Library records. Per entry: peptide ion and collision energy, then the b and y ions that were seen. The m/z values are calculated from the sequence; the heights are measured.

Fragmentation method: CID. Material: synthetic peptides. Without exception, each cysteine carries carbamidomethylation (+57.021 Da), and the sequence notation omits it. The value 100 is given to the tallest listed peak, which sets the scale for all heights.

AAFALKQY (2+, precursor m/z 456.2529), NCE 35
> 143.081   7% b2
> 182.081   30% y1
> 290.150   25% b3
> 310.140   13% y2
> 311.682   2% y5 2+
> 361.187   32% b4
> 365.716   11% b7 2+
> 385.216   100% y6 2+
> 420.734   7% y7 2+
> 438.235   42% y3
> 474.271   35% b5
> 551.319   52% y4
> 602.366   14% b6
> 622.356   42% y5
> 730.425   71% b7
> 769.424   47% y6
> 840.461   1% y7

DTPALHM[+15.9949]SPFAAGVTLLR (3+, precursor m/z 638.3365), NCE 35
> 201.147   1% y3 2+
> 217.082   3% b2
> 288.203   6% y2
> 301.205   1% y5 2+
> 365.235   3% y7 2+
> 385.172   1% b4
> 400.753   1% y8 2+
> 401.287   15% y3
> 435.195   2% b8 2+
> 474.287   2% y9 2+
> 483.721   3% b9 2+
> 498.256   2% b5
> 502.335   46% y4
> 522.814   11% y10 2+
> 557.255   16% b10 2+
> 566.330   70% y11 2+
> 592.774   34% b11 2+
> 601.403   19% y5
> 628.292   100% b12 2+
> 656.803   22% b13 2+
> 658.425   73% y6
> 706.337   50% b14 2+
> 708.377   6% y13 2+
> 729.462   28% y7
> 756.861   24% b15 2+
> 764.919   3% y14 2+
> 782.350   3% b7
> 800.499   14% y8
> 813.403   8% b16 2+
> 848.964   33% y16 2+
> 869.382   17% b8
> 899.488   1% y17 2+
> 947.567   4% y9
> 1113.503   3% b10
> 1184.541   1% b11

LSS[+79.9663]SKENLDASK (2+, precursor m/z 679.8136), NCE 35
> 201.123   17% b2
> 234.145   20% y2
> 305.182   76% y3
> 324.172   2% y6 2+
> 356.649   7% b6 2+
> 368.122   1% b3
> 413.671   5% b7 2+
> 420.209   76% y4
> 452.740   7% y8 2+
> 455.154   6% b4
> 496.256   8% y9 2+
> 527.726   22% b9 2+
> 533.293   26% y5
> 563.245   20% b10 2+
> 579.756   91% y10 2+
> 583.249   31% b5
> 606.761   21% b11 2+
> 623.272   63% y11 2+
> 647.336   100% y6
> 712.291   16% b6
> 776.378   59% y7
> 826.334   9% b7
> 904.473   37% y8
> 939.418   46% b8
> 991.505   2% y9
> 1054.445   63% b9
> 1125.482   20% b10
> 1158.504   9% y10
> 1212.514   14% b11

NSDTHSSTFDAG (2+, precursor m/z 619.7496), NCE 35
> 202.082   4% b2
> 262.103   11% y3
> 317.109   1% b3
> 409.172   6% y4
> 418.157   2% b4
> 489.202   3% b9 2+
> 510.219   3% y5
> 519.212   6% y10 2+
> 546.715   97% b10 2+
> 555.216   13% b5
> 562.728   4% y11 2+
> 582.234   100% b11 2+
> 597.251   13% y6
> 684.284   2% y7
> 729.280   5% b7
> 821.342   9% y8
> 830.328   15% b8
> 922.390   4% y9
> 977.396   27% b9
> 1037.417   8% y10
> 1092.423   23% b10

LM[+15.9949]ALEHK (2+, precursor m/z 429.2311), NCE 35
> 147.113   12% y1
> 261.127   22% b2
> 284.172   17% y2
> 299.171   5% y5 2+
> 332.164   12% b3
> 356.178   12% b6 2+
> 372.689   49% y6 2+
> 413.214   22% y3
> 445.248   6% b4
> 526.298   11% y4
> 574.291   11% b5
> 597.336   100% y5
> 711.349   31% b6
> 744.371   9% y6

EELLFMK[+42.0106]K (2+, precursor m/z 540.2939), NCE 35
> 259.092   3% b2
> 317.218   8% y2
> 354.709   2% y5 2+
> 372.177   4% b3
> 411.251   8% y6 2+
> 448.259   43% y3
> 467.241   54% b7 2+
> 485.261   5% b4
> 595.327   100% y4
> 632.329   2% b5
> 708.411   17% y5
> 763.370   1% b6
> 821.495   9% y6
> 933.475   2% b7